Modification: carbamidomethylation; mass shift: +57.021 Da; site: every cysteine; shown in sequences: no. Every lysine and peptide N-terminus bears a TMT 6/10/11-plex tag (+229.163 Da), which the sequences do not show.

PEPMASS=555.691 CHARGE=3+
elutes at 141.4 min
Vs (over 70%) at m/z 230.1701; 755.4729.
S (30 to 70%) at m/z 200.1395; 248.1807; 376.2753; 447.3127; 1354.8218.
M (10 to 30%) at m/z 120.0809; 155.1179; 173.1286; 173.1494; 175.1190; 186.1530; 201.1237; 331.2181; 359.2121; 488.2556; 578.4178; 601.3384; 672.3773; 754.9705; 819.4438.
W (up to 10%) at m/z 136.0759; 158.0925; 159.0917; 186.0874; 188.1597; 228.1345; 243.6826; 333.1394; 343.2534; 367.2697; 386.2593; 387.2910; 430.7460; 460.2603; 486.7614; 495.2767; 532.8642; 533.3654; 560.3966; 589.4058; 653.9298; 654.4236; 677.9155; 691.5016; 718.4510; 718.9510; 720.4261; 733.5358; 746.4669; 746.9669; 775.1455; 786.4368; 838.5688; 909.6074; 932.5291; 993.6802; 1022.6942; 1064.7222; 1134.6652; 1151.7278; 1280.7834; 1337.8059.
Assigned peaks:
immonium F 120.0809
tag ion 230.1701
a1 331.2181
b1 359.2121
y2^2+ 367.2697
y1 376.2753
a2 460.2603
b2 488.2556
y5^2+ 532.8642
y5^2+ isotope 533.3654
y6^2+ 589.4058
b3 601.3384
y7^2+ 653.9298
b4 672.3773
y2 733.5358
b5 819.4438
b6 932.5291
y4 993.6802
y5 1064.7222
Sequences that fit:
1. EEIAFLKK - 0.99
Modifications: only the fixed ones
Calculated mass: 1664.0481 Da
Explained intensity: 37%
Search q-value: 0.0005
Precursor neutral mass: 1664.051 Da
Specificity: one end was not made by the enzyme
Order taken from the database: none

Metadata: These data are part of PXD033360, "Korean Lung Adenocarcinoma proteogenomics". Derived from Homo sapiens. Conditions of this sample: material: lung tissue; clinical group: never-smoker lung adenocarcinoma without EGFR or ALK alteration; extract: tryptic peptides, high-pH reversed-phase fraction, global proteome; fraction: 10. The protein sample was treated with trypsin for digestion. Instrument: Q Exactive; fragmentation: HCD.